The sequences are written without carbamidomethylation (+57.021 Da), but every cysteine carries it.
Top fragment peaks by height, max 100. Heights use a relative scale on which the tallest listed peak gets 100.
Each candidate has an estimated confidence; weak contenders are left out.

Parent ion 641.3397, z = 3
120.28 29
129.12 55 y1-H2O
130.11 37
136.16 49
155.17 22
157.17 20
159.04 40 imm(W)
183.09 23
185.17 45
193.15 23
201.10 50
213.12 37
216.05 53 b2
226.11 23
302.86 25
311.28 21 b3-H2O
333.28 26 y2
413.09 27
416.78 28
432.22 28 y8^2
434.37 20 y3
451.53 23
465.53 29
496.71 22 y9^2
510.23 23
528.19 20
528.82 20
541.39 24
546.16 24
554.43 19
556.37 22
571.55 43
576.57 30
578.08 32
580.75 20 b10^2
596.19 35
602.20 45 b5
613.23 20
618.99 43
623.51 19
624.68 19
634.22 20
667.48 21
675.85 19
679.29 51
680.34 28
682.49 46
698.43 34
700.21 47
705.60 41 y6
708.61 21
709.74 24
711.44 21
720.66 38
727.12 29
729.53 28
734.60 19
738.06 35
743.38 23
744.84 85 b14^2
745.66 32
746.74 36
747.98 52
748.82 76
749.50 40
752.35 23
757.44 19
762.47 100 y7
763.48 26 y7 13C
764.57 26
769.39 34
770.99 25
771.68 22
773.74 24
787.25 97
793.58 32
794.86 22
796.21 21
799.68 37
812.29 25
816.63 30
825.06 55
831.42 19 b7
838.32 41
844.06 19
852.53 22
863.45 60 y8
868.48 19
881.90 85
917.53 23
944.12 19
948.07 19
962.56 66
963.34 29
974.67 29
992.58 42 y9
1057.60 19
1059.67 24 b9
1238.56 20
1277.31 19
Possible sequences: {"SKISWTQVETGSAITWK": "99%"}
Elemental formula: C87H136N22O27
Error: +1.4 ppm
Backbone bonds with an ion: 9 of 16
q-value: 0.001

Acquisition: Sample origin: Methylorubrum extorquens PA1. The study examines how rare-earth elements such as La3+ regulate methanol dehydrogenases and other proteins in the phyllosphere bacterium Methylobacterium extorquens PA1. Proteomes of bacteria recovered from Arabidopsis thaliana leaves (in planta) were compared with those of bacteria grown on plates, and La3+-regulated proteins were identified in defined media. Recorded for this sample: strain: PA1; material: bacterial cells. Digestion protease: trypsin. Acquisition details: instrument Orbitrap Fusion, fragmentation HCD. Fragment masses are of low resolution, good to about 0.5 m/z.